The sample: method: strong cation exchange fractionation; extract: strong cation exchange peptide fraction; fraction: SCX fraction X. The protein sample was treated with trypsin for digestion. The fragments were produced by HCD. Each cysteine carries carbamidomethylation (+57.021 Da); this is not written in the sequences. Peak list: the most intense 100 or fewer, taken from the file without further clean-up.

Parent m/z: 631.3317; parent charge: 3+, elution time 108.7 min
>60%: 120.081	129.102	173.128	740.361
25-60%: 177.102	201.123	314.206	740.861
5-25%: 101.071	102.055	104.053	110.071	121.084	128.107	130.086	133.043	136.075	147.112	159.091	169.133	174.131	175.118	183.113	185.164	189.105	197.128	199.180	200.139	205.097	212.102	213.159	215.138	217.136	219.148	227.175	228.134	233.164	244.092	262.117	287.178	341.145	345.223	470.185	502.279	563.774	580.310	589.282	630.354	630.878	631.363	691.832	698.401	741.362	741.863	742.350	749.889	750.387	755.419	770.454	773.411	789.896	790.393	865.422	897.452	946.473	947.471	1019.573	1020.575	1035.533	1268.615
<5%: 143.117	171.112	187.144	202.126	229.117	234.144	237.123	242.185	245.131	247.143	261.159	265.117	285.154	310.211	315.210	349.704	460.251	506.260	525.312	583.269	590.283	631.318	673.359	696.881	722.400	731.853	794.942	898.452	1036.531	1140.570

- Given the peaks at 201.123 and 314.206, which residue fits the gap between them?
  The gap equals 113.083 and corresponds to leucine or isoleucine (L/I), which has a residue mass of 113.084.

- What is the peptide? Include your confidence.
  1. SILVPNEELSMVMSSKK [99%]

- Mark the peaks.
  y1 147.112 | y5 580.310 | y8 897.452 | y11 1268.615 | y12 2+ 691.832 | y13 2+ 740.361 | y14 2+ 789.896 | b2 201.123 | b3 314.206 | y1-H2O 129.102 | y1-NH3 130.086 | y13-NH3 2+ 731.853 | b2-H2O 183.113 | b8-NH3 865.422 | a2 173.128 | internal LVP 310.211 | internal PNE 341.145 | internal PNEE 470.185 | internal PNEEL 583.269 | imm. E 102.055 | imm. M 104.053 | a2 isotope 174.131 | b2 isotope 202.126 | b3 isotope 315.210 | y13 2+ isotope 740.861 | y13 2+ 2nd isotope 741.362 | y13 2+ 3rd isotope 741.863 | y14 2+ isotope 790.393 | y8 isotope 898.452

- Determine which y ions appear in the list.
  y1, y5, y8, y11, y12, y13 and y14.

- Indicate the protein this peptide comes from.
  Protein ELYS (AHCTF1, Q8WYP5), residues 2030 to 2046.

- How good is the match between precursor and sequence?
  The m/z calculates to 631.3338, so the error is -3.3 ppm.

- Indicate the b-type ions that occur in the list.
  b2 and b3.